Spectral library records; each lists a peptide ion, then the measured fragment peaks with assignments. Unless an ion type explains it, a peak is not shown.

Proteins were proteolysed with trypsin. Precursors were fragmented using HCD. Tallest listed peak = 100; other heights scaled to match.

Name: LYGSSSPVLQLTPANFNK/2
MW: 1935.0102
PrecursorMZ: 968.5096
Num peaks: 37
136.076 100 Imm-Y
141.102 10 internal PA-CO
145.061 8 internal GS
147.113 10 y1
157.097 5 internal SP-CO
169.097 12 internal PA
169.134 29 internal PV-CO
185.092 8 internal SP
186.087 8 internal AN
197.129 37 internal PV
199.108 8 internal TP
214.155 6 internal LQ-CO
215.139 6 internal LT
221.092 18 internal YG
234.125 7 internal NF-CO
242.150 20 internal LQ
244.130 6 y2-NH3
249.160 53 a2
261.156 17 y2
262.119 16 internal NF
270.146 9 internal TPA
277.155 17 b2
283.141 34 internal PAN
290.114 8 internal YGS-H2O
308.126 6 internal YGS
310.213 25 internal PVL
334.178 9 b3
408.225 11 y3
430.209 14 internal PANF
438.270 14 internal PVLQ
505.245 6 y4-NH3
522.265 12 y4
544.256 6 internal PANFN
673.330 13 y6-NH3
690.357 63 y6
904.484 7 b9
1145.623 6 b11
P(correct): 99%